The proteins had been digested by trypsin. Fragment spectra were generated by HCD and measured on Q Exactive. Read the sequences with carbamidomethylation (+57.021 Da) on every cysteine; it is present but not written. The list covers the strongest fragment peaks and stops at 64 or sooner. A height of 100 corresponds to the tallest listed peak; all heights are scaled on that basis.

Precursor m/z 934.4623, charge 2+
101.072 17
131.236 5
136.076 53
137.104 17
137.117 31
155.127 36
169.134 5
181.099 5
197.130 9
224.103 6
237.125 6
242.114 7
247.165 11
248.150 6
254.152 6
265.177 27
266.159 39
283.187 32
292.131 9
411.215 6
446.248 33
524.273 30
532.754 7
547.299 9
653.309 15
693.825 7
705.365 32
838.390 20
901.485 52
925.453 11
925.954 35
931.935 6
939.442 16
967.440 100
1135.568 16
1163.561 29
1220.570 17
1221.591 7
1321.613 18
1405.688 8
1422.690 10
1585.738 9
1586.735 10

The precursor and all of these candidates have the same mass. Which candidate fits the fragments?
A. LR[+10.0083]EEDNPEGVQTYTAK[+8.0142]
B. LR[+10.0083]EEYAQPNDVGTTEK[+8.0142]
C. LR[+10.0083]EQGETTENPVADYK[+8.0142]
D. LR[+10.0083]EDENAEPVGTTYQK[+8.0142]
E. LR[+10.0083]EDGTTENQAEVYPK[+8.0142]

D, which is LR[+10.0083]EDENAEPVGTTYQK[+8.0142]. Matched ions (b and y): 2 for A, 1 for B, 2 for C, 16 for D and 2 for E.

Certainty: very high
Peaks accounted for:
155.127	y1 +K[+8.0142]
283.187	y2 +Q
446.248	y3 +Y
547.299	y4 +T
705.365	y6 +GT
901.485	y8 +PV
524.273	b4
653.309	b5 +E
838.390	b7 +NA
967.440	b8 +E
532.754	b9++ +P
1163.561	b10 +V
1220.570	b11 +G
1321.613	b12 +T
1422.690	b13 +T
1585.738	b14 +Y
137.117	y1-H2O
265.177	y2-H2O
266.159	y2-NH3
939.442	a8
1135.568	a10
925.453	prec-H2O++
925.954	prec-NH3++
169.134	internal PV-CO
197.130	internal PV
254.152	internal PVG
292.131	internal YQ
101.072	imm(Q)
136.076	imm(Y)
1586.735	b14 isotope